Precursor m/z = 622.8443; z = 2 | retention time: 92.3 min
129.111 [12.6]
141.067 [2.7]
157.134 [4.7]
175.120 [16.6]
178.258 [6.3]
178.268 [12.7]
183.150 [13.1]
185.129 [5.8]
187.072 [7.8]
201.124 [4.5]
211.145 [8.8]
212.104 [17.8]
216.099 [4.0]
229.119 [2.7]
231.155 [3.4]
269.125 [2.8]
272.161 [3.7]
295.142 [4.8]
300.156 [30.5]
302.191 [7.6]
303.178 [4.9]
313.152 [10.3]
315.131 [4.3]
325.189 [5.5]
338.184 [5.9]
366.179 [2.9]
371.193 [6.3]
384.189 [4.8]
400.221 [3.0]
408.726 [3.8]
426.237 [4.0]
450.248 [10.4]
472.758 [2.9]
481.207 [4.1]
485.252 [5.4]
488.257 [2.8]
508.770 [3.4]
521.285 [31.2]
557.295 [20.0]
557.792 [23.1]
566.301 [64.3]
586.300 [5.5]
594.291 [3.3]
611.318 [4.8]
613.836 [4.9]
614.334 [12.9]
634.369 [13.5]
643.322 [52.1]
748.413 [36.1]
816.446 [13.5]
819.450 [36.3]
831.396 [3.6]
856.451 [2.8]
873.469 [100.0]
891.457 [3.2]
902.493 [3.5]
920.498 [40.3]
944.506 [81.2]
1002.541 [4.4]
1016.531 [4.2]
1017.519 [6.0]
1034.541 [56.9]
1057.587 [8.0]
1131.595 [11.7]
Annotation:
y1: 175.120
y2: 303.178
y3: 450.248
y4: 521.285
y5: 634.369
y6: 748.413
y7: 819.450
y8: 920.498
y9: 1034.541
y10: 1131.595
y10 2+: 566.301
b2: 211.145
b3: 325.189
b4: 426.237
b6: 611.318
y8-H2O: 902.493
y9-H2O: 1016.531
y9-NH3: 1017.519
y9-H2O 2+: 508.770
y10-H2O 2+: 557.295
y10-NH3 2+: 557.792
b6-NH3: 594.291
a2: 183.150
precursor-H2O 2+: 613.836
precursor-NH3 2+: 614.334
internal-IA-CO: 157.134
internal-IA: 185.129
internal-PN: 212.104
internal-NT: 216.099
internal-PNT-H2O: 295.142
internal-PNT: 313.152
internal-PNTA: 384.189
internal-TANI: 400.221
Proposed sequence: LPNTANIAFQR
Est. probability: 99%
Modifications: none | Calculated mass: 1243.6673 Da | Error: +5.4 ppm | Intensity explained: 55% | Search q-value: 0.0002 | Protein: Cysteine desulfurase (RHE_PD00222, Q79BF2) | Location: 293-303 | Measured neutral mass: 1243.674 Da | Stretches of unproven order: none

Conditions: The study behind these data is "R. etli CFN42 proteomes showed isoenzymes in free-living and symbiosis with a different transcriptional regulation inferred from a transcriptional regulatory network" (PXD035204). Sample: Rhizobium etli CFN 42. Experimental condition: strain: CFN42; material: bacteroids from root nodules; setting: symbiosis with Phaseolus vulgaris; time: 18 days post-inoculation. Peptides were produced with trypsin as the protease. How were the spectra acquired? On LTQ, using HCD.